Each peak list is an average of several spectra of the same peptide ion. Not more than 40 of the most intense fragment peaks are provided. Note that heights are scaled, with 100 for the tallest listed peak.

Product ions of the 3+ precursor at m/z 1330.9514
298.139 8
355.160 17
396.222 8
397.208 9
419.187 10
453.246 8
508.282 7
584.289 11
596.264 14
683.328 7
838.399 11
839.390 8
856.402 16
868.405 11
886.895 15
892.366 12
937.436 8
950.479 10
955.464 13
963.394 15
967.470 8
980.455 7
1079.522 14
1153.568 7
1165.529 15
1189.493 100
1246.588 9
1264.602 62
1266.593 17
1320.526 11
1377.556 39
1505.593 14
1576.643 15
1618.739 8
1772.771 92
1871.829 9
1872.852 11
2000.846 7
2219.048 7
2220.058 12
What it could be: {"VPAEPLDDLEGQPEQTGTLEVPVAQGMPEATEQDEDR": "probable, 90%"}
Elemental formula: C167H264N44O67S | Monoisotopic mass: 3989.8324 Da | Share of listed intensity explained: 80% | Cleavages seen: 16 of 36 | Source protein: Nestin (Nes, Q6P5H2)
Marked peaks:
298.139 8 internal PAE
355.160 17 internal QPE
396.222 8 internal PVAQ
397.208 9 b4
419.187 10 y3
453.246 8 internal PVAQG
508.282 7 internal PAEPL
584.289 11 internal PVAQGM
596.264 14 ?
683.328 7 internal PLDDLE
838.399 11 ?
839.390 8 ?
856.402 16 ?
868.405 11 ?
886.895 15 y16++
892.366 12 y7
937.436 8 ?
950.479 10 b9
955.464 13 ?
963.394 15 y8
967.470 8 ?
980.455 7 ?
1079.522 14 b10
1153.568 7 ?
1165.529 15 ?
1189.493 100 y10
1246.588 9 b12-H2O
1264.602 62 b12
1266.593 17 ?
1320.526 11 y11
1377.556 39 y12
1505.593 14 y13
1576.643 15 y14
1618.739 8 b15
1772.771 92 y16
1871.829 9 y17
1872.852 11 y17 13C
2000.846 7 y18
2219.048 7 b21
2220.058 12 b21 13C

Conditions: Taxonomy: Mus musculus. These are HCD spectra.